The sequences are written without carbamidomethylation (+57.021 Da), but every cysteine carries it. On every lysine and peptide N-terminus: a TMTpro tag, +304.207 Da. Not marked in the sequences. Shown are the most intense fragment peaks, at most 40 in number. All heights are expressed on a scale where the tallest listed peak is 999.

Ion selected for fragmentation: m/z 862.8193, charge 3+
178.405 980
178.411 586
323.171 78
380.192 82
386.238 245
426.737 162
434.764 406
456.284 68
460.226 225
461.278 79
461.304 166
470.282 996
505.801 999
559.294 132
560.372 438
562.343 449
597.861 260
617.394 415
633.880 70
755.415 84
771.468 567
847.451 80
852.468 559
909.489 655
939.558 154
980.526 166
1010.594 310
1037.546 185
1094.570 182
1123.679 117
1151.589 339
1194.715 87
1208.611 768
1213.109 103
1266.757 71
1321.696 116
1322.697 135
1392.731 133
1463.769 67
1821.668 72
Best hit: GVVGPGPAAIAALGGGGAGPPVVGGGGGR
ID confidence: very strong, 99%
Could also be: none in contention
Modifications: only the fixed ones; Theoretical neutral mass: 2585.4363 Da; Precursor error: -0.1 ppm; Share of listed intensity explained: 53%; Backbone bonds with an ion: 19 of 28; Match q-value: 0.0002; Organism: Homo sapiens; Observed mass: 2585.436 Da; Stretches of unproven order: G1-V2, P5-G6, P7-A8, P21-V22, G24-R29
Fragment matches:
178.405 980 unknown
178.411 586 unknown
323.171 78 PGPA internal
380.192 82 unknown
386.238 245 unknown
426.737 162 y10^2+
434.764 406 unknown
456.284 68 unknown
460.226 225 y6
461.278 79 unknown
461.304 166 b2
470.282 996 unknown
505.801 999 unknown
559.294 132 y7
560.372 438 b3
562.343 449 unknown
597.861 260 unknown
617.394 415 b4
633.880 70 unknown
755.415 84 y9
771.468 567 b6
847.451 80 unknown
852.468 559 y10
909.489 655 y11
939.558 154 b8
980.526 166 y12
1010.594 310 b9
1037.546 185 y13
1094.570 182 y14
1123.679 117 b10
1151.589 339 y15
1194.715 87 b11
1208.611 768 y16
1213.109 103 unknown
1266.757 71 unknown
1321.696 116 y17
1322.697 135 y17 M+1
1392.731 133 y18
1463.769 67 y19
1821.668 72 unknown

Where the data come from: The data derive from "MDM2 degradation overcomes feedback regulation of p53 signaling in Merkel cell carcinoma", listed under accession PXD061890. The sample derives from Homo sapiens. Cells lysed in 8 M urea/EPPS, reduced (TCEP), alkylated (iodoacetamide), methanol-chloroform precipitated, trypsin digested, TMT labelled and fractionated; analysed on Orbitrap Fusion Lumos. enzyme=trypsin. Fragmentation by HCD; spectra measured on Orbitrap Fusion Lumos.